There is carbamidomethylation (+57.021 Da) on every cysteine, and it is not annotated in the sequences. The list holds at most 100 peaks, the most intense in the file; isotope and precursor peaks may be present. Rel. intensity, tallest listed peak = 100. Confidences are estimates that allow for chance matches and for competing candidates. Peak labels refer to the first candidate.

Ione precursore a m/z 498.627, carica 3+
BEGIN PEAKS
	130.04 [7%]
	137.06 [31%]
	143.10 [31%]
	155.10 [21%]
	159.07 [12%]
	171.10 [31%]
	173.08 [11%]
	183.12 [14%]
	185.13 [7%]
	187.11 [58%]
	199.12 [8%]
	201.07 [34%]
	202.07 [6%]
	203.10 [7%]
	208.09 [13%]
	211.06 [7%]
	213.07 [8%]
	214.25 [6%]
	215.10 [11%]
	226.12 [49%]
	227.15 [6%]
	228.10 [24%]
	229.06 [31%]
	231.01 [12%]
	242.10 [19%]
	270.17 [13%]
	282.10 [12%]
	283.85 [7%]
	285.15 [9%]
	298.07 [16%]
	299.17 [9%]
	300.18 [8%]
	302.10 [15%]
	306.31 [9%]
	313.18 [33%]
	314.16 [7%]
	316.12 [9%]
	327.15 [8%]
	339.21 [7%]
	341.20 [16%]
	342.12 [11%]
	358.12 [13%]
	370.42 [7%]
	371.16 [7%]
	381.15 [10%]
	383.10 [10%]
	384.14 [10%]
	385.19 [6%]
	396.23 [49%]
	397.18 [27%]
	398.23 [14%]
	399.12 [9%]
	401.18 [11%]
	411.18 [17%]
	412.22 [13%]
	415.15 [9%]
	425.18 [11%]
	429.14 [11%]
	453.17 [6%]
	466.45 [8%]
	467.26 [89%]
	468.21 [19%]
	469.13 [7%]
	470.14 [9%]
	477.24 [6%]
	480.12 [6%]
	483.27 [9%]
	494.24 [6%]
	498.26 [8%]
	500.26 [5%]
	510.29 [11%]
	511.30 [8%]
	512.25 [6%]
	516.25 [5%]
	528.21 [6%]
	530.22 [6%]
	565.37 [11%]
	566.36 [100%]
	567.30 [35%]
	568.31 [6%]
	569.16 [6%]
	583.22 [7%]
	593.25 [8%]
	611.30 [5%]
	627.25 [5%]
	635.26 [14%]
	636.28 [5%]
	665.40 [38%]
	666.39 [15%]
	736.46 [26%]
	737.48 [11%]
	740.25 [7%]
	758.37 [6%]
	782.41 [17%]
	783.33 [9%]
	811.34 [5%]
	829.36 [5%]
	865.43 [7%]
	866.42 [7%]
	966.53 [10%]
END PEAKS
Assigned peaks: y1 +K(+8) (155.10), y2 +A (226.12), y3 +I (339.21), y4 +G (396.23), y5 +A (467.26), y6 +V (566.36), y7 +V (665.40), y8 +A (736.46), y9 +E (865.43), y10 +T (966.53), b2 +LD (229.06), b4 +LS (429.14), b5 +V (528.21), b7 +TE (758.37), b8 +A (829.36), b8++ (415.15), y1-H2O (137.06), y2-H2O (208.09), b2-H2O (211.06), b4-H2O (411.18), b5-H2O (510.29), b6-H2O (611.30), b8-H2O (811.34), a2 (201.07), a4 (401.18), y5 isotope (468.21), y6 isotope (567.30), y7 isotope (666.39), y8 isotope (737.48)
Best candidate: LDLSVTEAVVAGIAK(+8) (98%)
Modifications: a heavy SILAC label on K15
Bonds covered: 12 of 14
Protein: Trifunctional purine biosynthetic protein adenosine-3 (GART, P22102)
Protein's organism: Homo sapiens
Residues whose order the peaks leave open: L1-D2, L3-S4

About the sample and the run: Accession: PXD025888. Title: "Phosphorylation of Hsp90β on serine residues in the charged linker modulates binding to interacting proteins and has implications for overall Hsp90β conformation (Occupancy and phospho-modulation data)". The sample was taken from Homo sapiens. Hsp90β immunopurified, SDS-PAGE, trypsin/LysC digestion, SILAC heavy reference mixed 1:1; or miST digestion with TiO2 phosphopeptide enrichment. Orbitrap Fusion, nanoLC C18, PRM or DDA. The mass spectrometer used for acquisition was Orbitrap Fusion. Fragment masses are of low resolution, good to about 0.5 m/z.